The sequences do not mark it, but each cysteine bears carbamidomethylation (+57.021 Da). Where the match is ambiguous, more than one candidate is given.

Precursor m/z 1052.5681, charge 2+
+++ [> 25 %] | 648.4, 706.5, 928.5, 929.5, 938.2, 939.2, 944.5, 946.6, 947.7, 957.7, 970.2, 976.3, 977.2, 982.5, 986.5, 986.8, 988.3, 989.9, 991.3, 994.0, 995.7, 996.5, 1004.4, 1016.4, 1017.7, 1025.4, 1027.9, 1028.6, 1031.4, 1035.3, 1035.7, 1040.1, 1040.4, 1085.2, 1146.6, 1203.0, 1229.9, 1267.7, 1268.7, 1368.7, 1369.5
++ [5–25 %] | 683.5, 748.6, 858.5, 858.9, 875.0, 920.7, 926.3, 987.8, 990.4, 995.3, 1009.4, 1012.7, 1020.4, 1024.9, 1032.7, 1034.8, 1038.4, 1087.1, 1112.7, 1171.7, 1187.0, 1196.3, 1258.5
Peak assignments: 648.4 [y6] | 946.6 [y9 +AQV] | 1267.7 [y12 +GYT] | 1368.7 [y13 +T] | 858.5 [y8-NH3] | 928.5 [y9-H2O]
Candidate: IPLVEALTGYTAQVSTLDGR
Certainty: 90%
Precursor mass error: +0.2 ppm | Intensity explained: 9% | Bond coverage: 4 of 19 | Residues the ladder does not order: I1-L7, G9-T11, A12-V14, S15-R20

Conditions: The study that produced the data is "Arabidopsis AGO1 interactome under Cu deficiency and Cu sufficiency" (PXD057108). The sample originates from Arabidopsis thaliana. Seedlings grown 12 days on Cu-sufficient or Cu-deficient plates; TST-AGO1 complexes purified on Strep-Tactin XT; short SDS-PAGE, in-gel trypsin digestion, C18 desalting; nanoLC C18 60 min gradient, Orbitrap Fusion positive DDA Top50 with CID ion-trap MS/MS. Sample conditions: strain: Col-0; material: seedlings; time: 12 days growth; extract: Strep-Tactin affinity purification of TST-AGO1 complexes. The protein sample was treated with trypsin for digestion. Tandem mass spectra were obtained on Orbitrap Fusion by means of CID fragmentation. The fragment scans are low resolution (about ±0.5 m/z).